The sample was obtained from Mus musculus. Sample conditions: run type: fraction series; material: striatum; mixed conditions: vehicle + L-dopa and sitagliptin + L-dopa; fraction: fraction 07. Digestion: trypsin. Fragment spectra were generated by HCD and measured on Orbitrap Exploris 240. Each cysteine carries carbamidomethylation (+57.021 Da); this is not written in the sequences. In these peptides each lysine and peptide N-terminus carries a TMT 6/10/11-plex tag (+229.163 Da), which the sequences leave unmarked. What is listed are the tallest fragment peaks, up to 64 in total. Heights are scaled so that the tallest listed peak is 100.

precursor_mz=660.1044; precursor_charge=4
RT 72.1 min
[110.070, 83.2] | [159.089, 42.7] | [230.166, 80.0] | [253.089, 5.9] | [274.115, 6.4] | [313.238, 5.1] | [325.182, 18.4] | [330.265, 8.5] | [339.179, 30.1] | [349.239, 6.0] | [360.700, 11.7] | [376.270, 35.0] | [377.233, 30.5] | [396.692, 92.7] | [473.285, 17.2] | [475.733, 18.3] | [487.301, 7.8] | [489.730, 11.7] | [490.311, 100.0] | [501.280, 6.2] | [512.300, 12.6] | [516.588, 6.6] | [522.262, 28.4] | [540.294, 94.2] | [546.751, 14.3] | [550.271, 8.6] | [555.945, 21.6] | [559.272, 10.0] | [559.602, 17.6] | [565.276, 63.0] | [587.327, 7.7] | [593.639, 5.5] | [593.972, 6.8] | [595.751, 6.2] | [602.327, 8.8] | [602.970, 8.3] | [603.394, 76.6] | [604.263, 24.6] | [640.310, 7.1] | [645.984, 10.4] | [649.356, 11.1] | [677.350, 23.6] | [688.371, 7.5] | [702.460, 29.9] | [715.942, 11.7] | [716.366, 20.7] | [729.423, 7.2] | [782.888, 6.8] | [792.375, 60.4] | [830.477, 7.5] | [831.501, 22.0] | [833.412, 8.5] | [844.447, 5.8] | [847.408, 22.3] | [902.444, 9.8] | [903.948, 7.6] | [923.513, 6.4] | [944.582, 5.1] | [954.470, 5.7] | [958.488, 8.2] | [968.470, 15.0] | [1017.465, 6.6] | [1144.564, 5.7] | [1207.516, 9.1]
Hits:
- FYHDWNDKEIEVLNK: almost certain
Chemical formula: C114[13C]12H188N25[15N]3O33
Calculated monoisotopic mass: 2636.4207 Da
Precursor error: -12.2 ppm
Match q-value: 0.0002
Protein: Obg-like ATPase 1 (Ola1, Q9CZ30)
Position in protein: 202-216
Protein's organism: Mus musculus
Order taken from the database: none
Explained peaks:
[110.070, 83.2] (immonium H) | [159.089, 42.7] (immonium W) | [230.166, 80.0] (cleaved tag) | [253.089, 5.9] (int. HD) | [274.115, 6.4] (?) | [313.238, 5.1] (?) | [325.182, 18.4] (?) | [330.265, 8.5] (?) | [339.179, 30.1] (b3^2) | [349.239, 6.0] (a1) | [360.700, 11.7] (?) | [376.270, 35.0] (y1) | [377.233, 30.5] (b1) | [396.692, 92.7] (b4^2) | [473.285, 17.2] (y2-17) | [475.733, 18.3] (?) | [487.301, 7.8] (int. KE) | [489.730, 11.7] (b5^2) | [490.311, 100.0] (y2) | [501.280, 6.2] (?) | [512.300, 12.6] (a2) | [516.588, 6.6] (?) | [522.262, 28.4] (b8^3) | [540.294, 94.2] (b2) | [546.751, 14.3] (b6^2) | [550.271, 8.6] (?) | [555.945, 21.6] (?) | [559.272, 10.0] (?) | [559.602, 17.6] (?) | [565.276, 63.0] (b9^3) | [587.327, 7.7] (int. NDK) | [593.639, 5.5] (?) | [593.972, 6.8] (?) | [595.751, 6.2] (b7-17^2) | [602.327, 8.8] (int. DKE) | [602.970, 8.3] (b10^3) | [603.394, 76.6] (y3) | [604.263, 24.6] (b7^2) | [640.310, 7.1] (?) | [645.984, 10.4] (b11^3) | [649.356, 11.1] (a3) | [677.350, 23.6] (b3) | [688.371, 7.5] (?) | [702.460, 29.9] (y4) | [715.942, 11.7] (y8^2) | [716.366, 20.7] (int. NDKE) | [729.423, 7.2] (int. KEIE) | [782.888, 6.8] (b8^2) | [792.375, 60.4] (b4) | [830.477, 7.5] (y10^2) | [831.501, 22.0] (y5) | [833.412, 8.5] (?) | [844.447, 5.8] (?) | [847.408, 22.3] (b9^2) | [902.444, 9.8] (?) | [903.948, 7.6] (b10^2) | [923.513, 6.4] (y11^2) | [944.582, 5.1] (y6) | [954.470, 5.7] (?) | [958.488, 8.2] (?) | [968.470, 15.0] (b11^2) | [1017.465, 6.6] (?) | [1144.564, 5.7] (?) | [1207.516, 9.1] (b7)